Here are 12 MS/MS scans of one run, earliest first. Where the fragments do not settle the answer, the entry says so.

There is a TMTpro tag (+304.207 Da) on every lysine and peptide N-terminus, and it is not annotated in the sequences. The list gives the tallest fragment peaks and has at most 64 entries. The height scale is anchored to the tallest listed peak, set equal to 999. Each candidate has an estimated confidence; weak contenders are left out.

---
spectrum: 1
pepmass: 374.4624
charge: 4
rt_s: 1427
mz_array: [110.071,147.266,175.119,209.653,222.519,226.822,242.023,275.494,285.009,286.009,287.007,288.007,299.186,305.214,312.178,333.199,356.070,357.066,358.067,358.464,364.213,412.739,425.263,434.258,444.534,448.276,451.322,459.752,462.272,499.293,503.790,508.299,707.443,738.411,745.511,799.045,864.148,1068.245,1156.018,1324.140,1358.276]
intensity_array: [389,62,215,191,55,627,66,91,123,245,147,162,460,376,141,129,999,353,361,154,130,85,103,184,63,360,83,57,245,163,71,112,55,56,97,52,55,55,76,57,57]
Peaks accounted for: 175.119 y1 +R | 312.178 y2 +H | 425.263 y3 +L | 434.258 b1 +E | 364.213 b3++ +HR | 412.739 b4++ +P | 275.494 b4+++ | 462.272 b5++ +V | 508.299 y4-CH4SO | 358.464 prec-CH4SO++++ | 110.071 imm H | 305.214 tag ion
Interpretation: EHRPVM(ox)LHR (prob. 0.99)
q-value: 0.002

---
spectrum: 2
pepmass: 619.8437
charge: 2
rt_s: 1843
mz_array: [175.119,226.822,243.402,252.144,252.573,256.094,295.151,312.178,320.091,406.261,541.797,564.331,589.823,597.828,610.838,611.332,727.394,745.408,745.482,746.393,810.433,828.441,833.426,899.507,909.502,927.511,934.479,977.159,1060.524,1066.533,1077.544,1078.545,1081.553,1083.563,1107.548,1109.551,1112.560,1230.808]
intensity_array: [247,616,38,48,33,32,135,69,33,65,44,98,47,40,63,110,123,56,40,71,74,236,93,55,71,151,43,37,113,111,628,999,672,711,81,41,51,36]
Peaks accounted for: 175.119 y1 +R | 312.178 y2 +H | 746.393 y6 | 833.426 y7 +S | 406.261 b1 +T | 564.331 b3 +SA | 727.394 b4 +Y | 828.441 b5 +T | 927.511 b6 +V | 295.151 y2-NH3 | 810.433 b5-H2O | 909.502 b6-H2O | 610.838 prec-H2O++ | 611.332 prec-NH3++
Interpretation: TSAYTVHR (prob. 0.99)
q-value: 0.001

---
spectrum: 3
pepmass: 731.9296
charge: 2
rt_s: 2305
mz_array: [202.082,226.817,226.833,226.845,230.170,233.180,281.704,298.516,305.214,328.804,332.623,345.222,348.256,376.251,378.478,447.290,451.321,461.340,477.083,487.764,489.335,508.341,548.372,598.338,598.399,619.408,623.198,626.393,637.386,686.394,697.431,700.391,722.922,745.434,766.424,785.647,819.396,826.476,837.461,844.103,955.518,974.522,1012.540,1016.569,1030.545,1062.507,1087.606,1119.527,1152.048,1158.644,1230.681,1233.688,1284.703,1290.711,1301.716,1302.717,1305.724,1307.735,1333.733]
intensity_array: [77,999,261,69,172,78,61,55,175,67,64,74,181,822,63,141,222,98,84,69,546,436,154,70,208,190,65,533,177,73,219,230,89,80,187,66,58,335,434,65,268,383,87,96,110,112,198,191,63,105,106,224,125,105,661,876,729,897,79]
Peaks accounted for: 451.321 y1 +K | 508.341 y2 +G | 637.386 y3 +E | 766.424 y4 +E | 837.461 y5 +A | 974.522 y6 +H | 487.764 y6++ | 1087.606 y7 +I | 376.251 b1 +A | 489.335 b2 +I | 626.393 b3 +H | 697.431 b4 +A | 826.476 b5 +E | 955.518 b6 +E | 1012.540 b7 +G | 348.256 a1 | 461.340 a2 | 598.399 a3 | 722.922 prec-H2O++ | 305.214 tag ion
Interpretation: AIHAEEGK (prob. 0.50); or ALHAEEGK (prob. 0.50)
Leucine and isoleucine cannot be told apart here.

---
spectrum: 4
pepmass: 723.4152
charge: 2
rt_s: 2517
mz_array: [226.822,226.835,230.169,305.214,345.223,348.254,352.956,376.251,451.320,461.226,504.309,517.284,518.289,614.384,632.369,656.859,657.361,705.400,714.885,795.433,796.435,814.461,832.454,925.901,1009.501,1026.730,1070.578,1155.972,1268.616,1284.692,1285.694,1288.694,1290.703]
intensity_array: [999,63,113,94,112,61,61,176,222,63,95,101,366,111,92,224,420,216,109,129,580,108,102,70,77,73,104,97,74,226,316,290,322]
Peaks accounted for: 451.320 y1 +K | 614.384 y2 +Y | 814.461 y4 +AE | 1070.578 y7 +QGA | 376.251 b1 +A | 504.309 b2 +Q | 632.369 b4 +GA | 832.454 b6 +AE | 348.254 a1 | 305.214 tag ion
Interpretation: AQGAAEYK (prob. 0.98)
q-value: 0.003

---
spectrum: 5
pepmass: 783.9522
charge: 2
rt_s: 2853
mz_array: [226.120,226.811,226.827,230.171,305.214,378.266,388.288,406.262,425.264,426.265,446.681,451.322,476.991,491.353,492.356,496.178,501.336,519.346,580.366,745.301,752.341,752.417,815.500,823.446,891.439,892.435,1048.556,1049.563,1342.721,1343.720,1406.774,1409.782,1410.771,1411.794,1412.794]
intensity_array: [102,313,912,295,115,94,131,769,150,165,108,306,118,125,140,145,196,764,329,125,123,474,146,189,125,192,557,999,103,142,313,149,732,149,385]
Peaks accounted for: 451.322 y1 +K | 580.366 y2 +E | 752.417 y4 +GD | 823.446 y5 +A | 1048.556 y7 +PQ | 406.262 b1 +T | 519.346 b2 +I | 815.500 b5 +PQA | 501.336 b2-H2O | 378.266 a1 | 491.353 a2 | 305.214 tag ion
Interpretation: TIPQAGDEK (prob. 0.99)
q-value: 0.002

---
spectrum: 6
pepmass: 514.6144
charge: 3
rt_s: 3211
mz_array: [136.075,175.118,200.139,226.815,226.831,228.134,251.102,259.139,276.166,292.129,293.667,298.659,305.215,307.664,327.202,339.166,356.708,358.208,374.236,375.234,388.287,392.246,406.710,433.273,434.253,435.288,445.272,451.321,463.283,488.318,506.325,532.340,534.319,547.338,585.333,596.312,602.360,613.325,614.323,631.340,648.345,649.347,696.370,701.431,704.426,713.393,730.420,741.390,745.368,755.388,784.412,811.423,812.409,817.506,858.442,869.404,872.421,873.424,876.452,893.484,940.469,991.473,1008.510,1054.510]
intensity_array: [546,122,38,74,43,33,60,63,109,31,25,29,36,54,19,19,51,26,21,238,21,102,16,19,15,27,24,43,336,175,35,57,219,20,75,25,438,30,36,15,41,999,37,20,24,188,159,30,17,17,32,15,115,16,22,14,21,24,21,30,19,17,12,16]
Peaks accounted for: 175.118 y1 +R | 276.166 y2 +T | 375.234 y3 +V | 488.318 y4 +L | 602.360 y5 +N | 730.420 y6 +Q | 893.484 y7 +Y | 1008.510 y8 +D | 392.246 b1 +S | 463.283 b2 +A | 534.319 b3 +A | 649.347 b4 +D | 812.409 b5 +Y | 940.469 b6 +Q | 1054.510 b7 +N | 259.139 y2-NH3 | 358.208 y3-NH3 | 585.333 y5-NH3 | 713.393 y6-NH3 | 356.708 y6-H2O++ | 876.452 y7-NH3 | 991.473 y8-NH3 | 445.272 b2-H2O | 631.340 b4-H2O | 435.288 a2 | 506.325 a3 | 784.412 a5 | 200.139 internal NL-CO | 228.134 internal NL | 292.129 internal YQ | 327.202 internal NLV | 136.075 imm Y | 305.215 tag ion
Interpretation: SAADYQNLVTR (prob. 0.99)
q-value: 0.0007

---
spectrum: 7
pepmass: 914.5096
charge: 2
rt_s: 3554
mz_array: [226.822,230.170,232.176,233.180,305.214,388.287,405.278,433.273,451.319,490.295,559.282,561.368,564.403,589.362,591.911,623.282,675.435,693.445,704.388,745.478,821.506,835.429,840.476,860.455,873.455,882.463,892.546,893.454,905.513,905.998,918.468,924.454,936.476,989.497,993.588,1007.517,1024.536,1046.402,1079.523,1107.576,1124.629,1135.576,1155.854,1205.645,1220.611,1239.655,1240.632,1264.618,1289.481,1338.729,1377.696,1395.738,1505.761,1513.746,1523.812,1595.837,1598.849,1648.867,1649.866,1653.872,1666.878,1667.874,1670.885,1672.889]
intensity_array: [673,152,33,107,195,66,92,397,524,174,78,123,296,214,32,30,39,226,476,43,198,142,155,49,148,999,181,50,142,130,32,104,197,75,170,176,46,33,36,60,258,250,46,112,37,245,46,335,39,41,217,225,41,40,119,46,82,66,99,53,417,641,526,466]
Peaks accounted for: 451.319 y1 +K | 564.403 y2 +L | 693.445 y3 +E | 821.506 y4 +Q | 892.546 y5 +A | 993.588 y6 +T | 1124.629 y7 +M | 1239.655 y8 +D | 1338.729 y9 +V | 1395.738 y10 +G | 433.273 b1 +Q | 490.295 b2 +G | 589.362 b3 +V | 704.388 b4 +D | 835.429 b5 +M | 936.476 b6 +T | 1007.517 b7 +A | 1135.576 b8 +Q | 1264.618 b9 +E | 1377.696 b10 +L | 675.435 y3-H2O | 918.468 b6-H2O | 989.497 b7-H2O | 405.278 a1 | 561.368 a3 | 1107.576 a8 | 905.998 prec-NH3++ | 305.214 tag ion
Interpretation: QGVDMTAQELK (prob. 0.99)
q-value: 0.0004

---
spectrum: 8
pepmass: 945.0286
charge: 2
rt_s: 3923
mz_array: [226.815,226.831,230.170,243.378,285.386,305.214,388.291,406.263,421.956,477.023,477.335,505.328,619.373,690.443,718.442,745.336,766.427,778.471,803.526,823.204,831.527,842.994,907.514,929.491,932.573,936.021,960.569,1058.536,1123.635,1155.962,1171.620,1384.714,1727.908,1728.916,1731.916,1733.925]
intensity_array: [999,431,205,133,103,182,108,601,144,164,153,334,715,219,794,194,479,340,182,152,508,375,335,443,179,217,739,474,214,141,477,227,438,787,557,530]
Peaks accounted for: 766.427 y4 | 929.491 y5 +Y | 1058.536 y6 +E | 1171.620 y7 +I | 406.263 b1 +T | 505.328 b2 +V | 619.373 b3 +N | 718.442 b4 +V | 831.527 b5 +I | 960.569 b6 +E | 1123.635 b7 +Y | 778.471 b8++ +K | 842.994 b9++ +E | 907.514 b10++ +E | 477.335 a2 | 690.443 a4 | 803.526 a5 | 932.573 a6 | 936.021 prec-H2O++ | 305.214 tag ion
Interpretation: TVNVIEYKEEG (prob. 0.99)
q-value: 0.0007

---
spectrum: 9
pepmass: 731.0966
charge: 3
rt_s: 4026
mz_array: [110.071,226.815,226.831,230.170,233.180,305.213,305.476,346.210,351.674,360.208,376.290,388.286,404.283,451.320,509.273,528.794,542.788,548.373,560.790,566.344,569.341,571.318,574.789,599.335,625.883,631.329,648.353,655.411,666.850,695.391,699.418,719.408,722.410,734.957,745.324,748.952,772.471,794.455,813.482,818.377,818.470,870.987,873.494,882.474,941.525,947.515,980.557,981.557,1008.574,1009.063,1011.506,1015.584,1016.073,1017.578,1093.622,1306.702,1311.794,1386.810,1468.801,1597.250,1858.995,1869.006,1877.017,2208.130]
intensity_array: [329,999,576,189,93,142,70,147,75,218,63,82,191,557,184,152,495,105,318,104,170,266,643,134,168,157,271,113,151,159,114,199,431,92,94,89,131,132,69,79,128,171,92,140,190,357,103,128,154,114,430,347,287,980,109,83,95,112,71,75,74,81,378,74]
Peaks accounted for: 451.320 y1 +K | 566.344 y2 +D | 695.391 y3 +E | 794.455 y4 +V | 941.525 y5 +F | 772.471 y8++ +GKI | 404.283 b1 +V | 648.353 b3 +ED | 569.341 b5++ +GK | 625.883 b6++ +I | 699.418 b7++ +F | 748.952 b8++ +V | 870.987 b10++ +ED | 734.957 y7-H2O++ | 376.290 a1 | 305.213 tag ion
Interpretation: VEDGKIFVEDK (prob. 0.99)
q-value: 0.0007

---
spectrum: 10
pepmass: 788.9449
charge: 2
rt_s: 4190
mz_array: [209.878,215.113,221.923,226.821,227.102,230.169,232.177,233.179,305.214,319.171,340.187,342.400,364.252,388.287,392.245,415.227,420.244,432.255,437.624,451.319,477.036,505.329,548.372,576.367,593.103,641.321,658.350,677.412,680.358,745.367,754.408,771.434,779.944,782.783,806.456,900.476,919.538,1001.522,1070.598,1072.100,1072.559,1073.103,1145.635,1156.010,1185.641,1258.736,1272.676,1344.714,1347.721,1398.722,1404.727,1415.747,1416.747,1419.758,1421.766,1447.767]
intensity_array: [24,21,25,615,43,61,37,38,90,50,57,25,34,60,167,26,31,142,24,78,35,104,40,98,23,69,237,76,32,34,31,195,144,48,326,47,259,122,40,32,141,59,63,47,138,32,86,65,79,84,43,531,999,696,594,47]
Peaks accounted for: 319.171 y3 +SGR | 432.255 y4 +I | 658.350 y6 +PE | 771.434 y7 +L | 900.476 y8 +E | 1001.522 y9 +T | 1072.559 y10 +A | 1185.641 y11 +L | 392.245 b1 +S | 505.329 b2 +L | 576.367 b3 +A | 677.412 b4 +T | 806.456 b5 +E | 919.538 b6 +L | 1145.635 b8 +PE | 215.113 y2-NH3 | 415.227 y4-NH3 | 641.321 y6-NH3 | 754.408 y7-NH3 | 364.252 a1 | 548.372 a3 | 779.944 prec-H2O++ | 340.187 internal ELP | 305.214 tag ion
Interpretation: SLATELPEISGR (prob. 0.99)
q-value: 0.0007

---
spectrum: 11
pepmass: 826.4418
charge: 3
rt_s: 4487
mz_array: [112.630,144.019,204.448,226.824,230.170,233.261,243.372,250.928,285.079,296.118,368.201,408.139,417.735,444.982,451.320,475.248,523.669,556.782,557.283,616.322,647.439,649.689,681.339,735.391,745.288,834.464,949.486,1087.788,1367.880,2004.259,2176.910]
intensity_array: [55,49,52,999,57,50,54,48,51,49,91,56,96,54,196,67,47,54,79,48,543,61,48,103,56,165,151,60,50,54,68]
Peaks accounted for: 451.320 y1 +K | 647.439 y3 +PV | 735.391 b5 | 834.464 b6 +V | 949.486 b7 +D | 408.139 internal DYE
Interpretation: SGTNAVDYEELM(ox)SLPVK (prob. 0.90)
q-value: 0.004

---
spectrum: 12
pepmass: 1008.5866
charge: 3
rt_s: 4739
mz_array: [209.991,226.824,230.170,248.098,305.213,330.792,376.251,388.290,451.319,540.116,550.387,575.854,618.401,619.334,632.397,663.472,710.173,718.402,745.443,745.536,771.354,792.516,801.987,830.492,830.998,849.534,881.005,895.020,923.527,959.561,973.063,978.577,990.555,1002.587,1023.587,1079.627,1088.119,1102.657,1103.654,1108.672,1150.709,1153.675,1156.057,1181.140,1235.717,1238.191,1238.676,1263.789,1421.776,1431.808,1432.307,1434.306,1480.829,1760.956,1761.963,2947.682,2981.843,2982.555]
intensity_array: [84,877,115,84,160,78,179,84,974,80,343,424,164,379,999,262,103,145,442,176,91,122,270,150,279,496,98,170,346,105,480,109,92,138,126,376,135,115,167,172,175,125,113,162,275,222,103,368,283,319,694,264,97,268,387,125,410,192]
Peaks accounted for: 451.319 y1 +K | 550.387 y2 +V | 663.472 y3 +L | 792.516 y4 +E | 849.534 y5 +G | 978.577 y6 +E | 1079.627 y7 +T | 1235.717 y9 +GV | 1421.776 y11 +GE | 1760.956 y14 +PEL | 1153.675 y16++ +KL | 376.251 b1 +A | 619.334 b3 +QD | 718.402 b4 +V | 1150.709 b5 +K | 575.854 b5++ | 1263.789 b6 +L | 632.397 b6++ | 745.443 b8++ +PE | 801.987 b9++ +L | 830.492 b10++ +G | 895.020 b11++ +E | 923.527 b12++ +G | 973.063 b13++ +V | 1023.587 b14++ +T | 1181.140 b17++ +EGE | 1002.587 prec-H2O+++ | 305.213 tag ion | 830.998 b10++ M+1 | 1761.963 y14 M+1
Interpretation: AQDVKLPELGEGVTEGELVK (prob. 0.99)
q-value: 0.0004

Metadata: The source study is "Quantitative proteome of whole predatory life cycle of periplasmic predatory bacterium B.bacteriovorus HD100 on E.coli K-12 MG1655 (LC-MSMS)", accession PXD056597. This one is from Bdellovibrio bacteriovorus HD100. Sample conditions: strain: HD100 and K-12 MG1655; material: cell pellet; genotype: wild type; medium: Ca/HEPES buffer. Digestion of the proteins employed trypsin. What were the spectra measured on? Orbitrap Fusion Lumos.